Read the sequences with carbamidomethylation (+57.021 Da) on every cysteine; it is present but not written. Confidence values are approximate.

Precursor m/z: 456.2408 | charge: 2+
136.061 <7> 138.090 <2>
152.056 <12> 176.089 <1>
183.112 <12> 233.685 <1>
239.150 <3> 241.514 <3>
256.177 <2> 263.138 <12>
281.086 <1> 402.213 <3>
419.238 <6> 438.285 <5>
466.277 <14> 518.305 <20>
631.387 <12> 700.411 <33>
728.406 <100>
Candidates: {"IS[Phospho]IVRPF": "confident"}
Mods: phosphorylation on S2 | Calculated mass: 910.4678 Da | Precursor mass error: -0.8 ppm | Matched intensity: 41% | Observed mass: 910.467 Da | Peptide ends: one end was not made by the enzyme | Order not shown by the fragments: I1-S2, P6-F7
Fragment annotation: 183.112 = b2-98, 256.177 = internal VR, 263.138 = y2, 281.086 = b2, 402.213 = y3-17, 419.238 = y3, 518.305 = y4, 631.387 = y5, 700.411 = y6-98

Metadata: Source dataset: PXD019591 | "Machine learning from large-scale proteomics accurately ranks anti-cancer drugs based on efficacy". The sample was prepared from Homo sapiens. Conditions of this sample: material: cancer cell line. Digestion protease: trypsin. Source instrument: Q Exactive Plus.